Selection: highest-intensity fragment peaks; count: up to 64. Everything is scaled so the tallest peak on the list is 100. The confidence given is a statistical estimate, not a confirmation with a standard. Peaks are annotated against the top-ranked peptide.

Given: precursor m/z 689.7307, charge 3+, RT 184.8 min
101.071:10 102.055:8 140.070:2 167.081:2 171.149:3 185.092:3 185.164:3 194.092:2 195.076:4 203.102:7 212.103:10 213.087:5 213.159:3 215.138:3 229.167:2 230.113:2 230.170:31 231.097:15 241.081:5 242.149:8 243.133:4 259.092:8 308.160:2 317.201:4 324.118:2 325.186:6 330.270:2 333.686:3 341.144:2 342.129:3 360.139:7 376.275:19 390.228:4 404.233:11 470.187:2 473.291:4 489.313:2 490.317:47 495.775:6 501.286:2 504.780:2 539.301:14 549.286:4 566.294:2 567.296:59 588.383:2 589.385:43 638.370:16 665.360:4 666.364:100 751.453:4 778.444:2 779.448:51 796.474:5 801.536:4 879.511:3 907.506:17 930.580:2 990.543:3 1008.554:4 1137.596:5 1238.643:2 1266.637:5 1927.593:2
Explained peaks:
376.28 y1 +K[TMT6plex]
490.32 y2 +N
589.39 y3 +V
801.54 y5 +LV
930.58 y6 +E
317.20 b1 +[TMT6plex]-S
404.23 b2 +S
567.30 b3 +Y
666.36 b4 +V
779.45 b5 +L
907.51 b6 +Q
1008.55 b7 +T
1137.60 b8 +E
1266.64 b9 +E
473.29 y2-NH3
549.29 b3-H2O
990.54 b7-H2O
539.30 a3
638.37 a4
751.45 a5
879.51 a6
1238.64 a9
185.16 internal VL-CO
203.10 internal TE-CO
212.10 internal QT-H2O
213.09 internal TE-H2O
213.16 internal VL
215.14 internal EL-CO
230.11 internal QT
231.10 internal TE
241.08 internal EE-H2O
242.15 internal LQ
243.13 internal EL
259.09 internal EE
342.13 internal TEE-H2O
360.14 internal TEE
101.07 imm(Q)
102.06 imm(E)
230.17 cleaved tag
Sequences that fit:
1. [TMT6plex]-SSYVLQTEELVVNK[TMT6plex]: 99%
Modifications: a TMT 6/10/11-plex tag on the N-terminus and a TMT 6/10/11-plex tag on K14
Chemical formula: C87[13C]8H157N19[15N]2O29
Calculated monoisotopic mass: 2066.1665 Da
Precursor error: +1.8 ppm
Bonds covered: 12 of 13
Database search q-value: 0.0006
Cleavage: one end was not made by the enzyme

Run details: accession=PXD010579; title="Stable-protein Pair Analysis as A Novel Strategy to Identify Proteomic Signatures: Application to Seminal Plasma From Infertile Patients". Organism of origin: Homo sapiens. Sample conditions: material: seminal plasma. The proteins underwent trypsin digestion. Instrument used: LTQ Orbitrap Velos. Fragmentation used: HCD.